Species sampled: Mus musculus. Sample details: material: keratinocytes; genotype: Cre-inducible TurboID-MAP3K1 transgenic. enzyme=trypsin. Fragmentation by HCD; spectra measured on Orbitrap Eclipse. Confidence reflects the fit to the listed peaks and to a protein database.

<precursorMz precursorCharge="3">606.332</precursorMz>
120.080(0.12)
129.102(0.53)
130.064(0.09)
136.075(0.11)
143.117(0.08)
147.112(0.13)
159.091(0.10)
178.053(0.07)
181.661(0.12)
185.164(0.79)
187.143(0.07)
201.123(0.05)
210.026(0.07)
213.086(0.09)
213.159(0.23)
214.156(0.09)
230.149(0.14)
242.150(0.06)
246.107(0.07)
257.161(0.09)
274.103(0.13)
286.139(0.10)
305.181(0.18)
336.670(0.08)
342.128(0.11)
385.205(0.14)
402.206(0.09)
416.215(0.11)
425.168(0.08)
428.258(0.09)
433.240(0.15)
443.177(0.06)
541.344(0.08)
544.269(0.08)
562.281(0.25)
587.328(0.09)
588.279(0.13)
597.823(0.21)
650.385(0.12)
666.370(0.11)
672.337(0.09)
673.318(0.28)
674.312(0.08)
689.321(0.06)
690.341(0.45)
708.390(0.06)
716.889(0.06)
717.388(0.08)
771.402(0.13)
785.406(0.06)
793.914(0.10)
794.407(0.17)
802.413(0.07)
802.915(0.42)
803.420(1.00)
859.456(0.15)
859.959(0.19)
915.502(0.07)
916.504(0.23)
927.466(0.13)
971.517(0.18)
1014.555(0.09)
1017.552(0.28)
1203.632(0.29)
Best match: VLD(cam)TKWTLLQEQGTK, probability 0.90
Formula: C81H133N21O26
Theoretical neutral mass: 1815.9731 Da
Explained intensity: 74%
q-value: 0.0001
Explained peaks: y1-H2O = 129.102; y1 = 147.112; Imm-W = 159.091; a2 = 185.164; b2 = 213.159; int. LQ-CO = 214.156; y2-H2O = 230.149; int. LQ = 242.150; int. D(cam)T-CO = 246.107; int. D(cam)T = 274.103; int. LD(cam) = 286.139; y3 = 305.181; y6-H2O²⁺ = 336.670; b3 = 385.205; y4-NH3 = 416.215; y4 = 433.240; y5-H2O = 544.269; y5 = 562.281; int. D(cam)TKW = 588.279; y11²⁺ = 666.370; y6-H2O = 672.337; y6-NH3 = 673.318; y6 = 690.341; y12²⁺ = 716.889; y12²⁺ 13C = 717.388; b13²⁺ = 785.406; y13-H2O²⁺ = 793.914; y13-NH3²⁺ = 794.407; y13²⁺ = 802.915; y7 = 803.420; y14²⁺ = 859.456; y14²⁺ 13C = 859.959; y8 = 916.504; b8 = 1014.555; y9 = 1017.552; y10 = 1203.632